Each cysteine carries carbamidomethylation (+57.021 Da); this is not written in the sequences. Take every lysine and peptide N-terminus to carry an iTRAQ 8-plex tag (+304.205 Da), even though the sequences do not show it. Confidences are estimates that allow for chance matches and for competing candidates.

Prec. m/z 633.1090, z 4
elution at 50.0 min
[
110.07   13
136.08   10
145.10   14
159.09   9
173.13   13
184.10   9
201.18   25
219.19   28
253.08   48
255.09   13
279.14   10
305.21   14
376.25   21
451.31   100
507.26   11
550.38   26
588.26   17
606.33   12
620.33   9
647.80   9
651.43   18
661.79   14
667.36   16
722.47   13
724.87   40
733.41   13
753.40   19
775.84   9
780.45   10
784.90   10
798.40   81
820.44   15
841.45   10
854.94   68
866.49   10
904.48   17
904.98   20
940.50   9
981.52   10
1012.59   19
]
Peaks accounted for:
451.31 → y1 +K
550.38 → y2 +V
651.43 → y3 +T
722.47 → y4 +A
376.25 → b1 +A
724.87 → b9^2
798.40 → b10^2 +F
854.94 → b11^2 +L
904.48 → b12^2 +V
981.52 → b14-18^2
159.09 → imm W
904.98 → b12^2+i
Assignment: AWLTEEREEFLVATVK - confident, 99%
Chemical formula: C102[13C]14H185N27[15N]2O33 | Calculated mass: 2528.4100 Da | Precursor error: -1.2 ppm | Share of listed intensity explained: 51% | Source protein: Peptidase M28 domain-containing protein (C7M84_012066, A0A423SZU1) | Position in protein: 340-355 | Organism: Penaeus vannamei

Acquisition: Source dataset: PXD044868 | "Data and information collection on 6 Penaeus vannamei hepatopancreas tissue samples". Sample source (organism): Penaeus vannamei. Sample details: material: hepatopancreas; treatment: white spot syndrome virus infection; time: 12 h post infection. Peptides were produced with trypsin as the protease. The experiment used Q Exactive HF as its mass spectrometer.